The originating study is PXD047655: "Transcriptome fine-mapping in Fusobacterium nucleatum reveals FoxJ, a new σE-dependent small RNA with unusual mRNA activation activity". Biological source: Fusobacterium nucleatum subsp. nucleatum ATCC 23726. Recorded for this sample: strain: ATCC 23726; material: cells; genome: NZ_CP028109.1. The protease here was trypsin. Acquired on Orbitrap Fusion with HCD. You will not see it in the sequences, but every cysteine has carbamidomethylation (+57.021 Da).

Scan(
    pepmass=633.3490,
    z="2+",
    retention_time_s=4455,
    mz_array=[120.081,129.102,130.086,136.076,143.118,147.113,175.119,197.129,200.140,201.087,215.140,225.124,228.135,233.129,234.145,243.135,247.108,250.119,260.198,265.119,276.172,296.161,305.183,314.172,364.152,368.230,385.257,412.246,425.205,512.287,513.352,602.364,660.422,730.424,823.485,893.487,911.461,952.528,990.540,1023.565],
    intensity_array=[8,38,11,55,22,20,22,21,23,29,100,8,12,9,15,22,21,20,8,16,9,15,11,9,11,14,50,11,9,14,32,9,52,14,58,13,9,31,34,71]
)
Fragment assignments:
120.08,F immonium
136.08,Y immonium
175.12,y1
201.09,int(AE)
215.14,a2
225.12,b2-18
243.14,b2
276.17,int(FK)
296.16,b3-18
314.17,b3
364.15,int(AEY)
368.23,y3-17
385.26,y3
412.25,y6(2+)
425.21,b4-18
512.29,y8(2+)
513.35,y4
660.42,y5
823.49,y6
952.53,y7
1023.57,y8
Potential peptides:
1. EIAEYFKPIR (almost certain, 99%)
Mods: none; Elemental formula: C60H92N14O16; Mass error: +1.5 ppm; Intensity explained: 66%; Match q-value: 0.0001; Organism: Fusobacterium nucleatum; Stretches of unproven order: E1-I2, P8-I9
Another precursor seems to contribute: NYPYQLNISR (2+, m/z 634.33): y5 602.36, y6 730.42, y7 893.49, y8 990.54